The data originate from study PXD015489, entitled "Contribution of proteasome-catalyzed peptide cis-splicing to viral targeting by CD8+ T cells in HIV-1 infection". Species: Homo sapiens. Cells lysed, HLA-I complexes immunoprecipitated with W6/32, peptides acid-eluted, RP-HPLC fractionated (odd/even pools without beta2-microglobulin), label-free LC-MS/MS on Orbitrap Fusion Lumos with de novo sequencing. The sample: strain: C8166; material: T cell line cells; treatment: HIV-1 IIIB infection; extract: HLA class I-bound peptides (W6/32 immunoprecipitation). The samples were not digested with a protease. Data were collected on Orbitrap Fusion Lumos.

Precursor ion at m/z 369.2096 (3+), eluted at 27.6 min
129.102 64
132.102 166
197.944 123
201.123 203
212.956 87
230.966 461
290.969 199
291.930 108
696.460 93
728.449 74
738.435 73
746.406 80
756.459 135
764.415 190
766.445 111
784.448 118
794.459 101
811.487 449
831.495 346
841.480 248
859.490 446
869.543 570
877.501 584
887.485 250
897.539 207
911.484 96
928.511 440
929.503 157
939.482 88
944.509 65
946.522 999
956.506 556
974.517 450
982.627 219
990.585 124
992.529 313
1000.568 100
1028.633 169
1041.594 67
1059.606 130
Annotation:
- 132.102: y1
- 201.123: a2
- 738.435: b6-H2O
- 859.490: y7-H2O
- 877.501: y7
- 887.485: b7
- 946.522: a8
- 956.506: b8-H2O
- 974.517: b8
- 990.585: y8
Best candidate: DLKRRSMSI
Est. probability: 90%
Runners-up: DIKELFLDL (5%)
More than one sequence is compatible with the scan.
PTMs: none
Chemical formula: C45H84N16O14S
Bonds covered: 4 of 8
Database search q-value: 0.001
Precursor neutral mass: 1104.607 Da
Order not fixed by the main ion series: K3-M7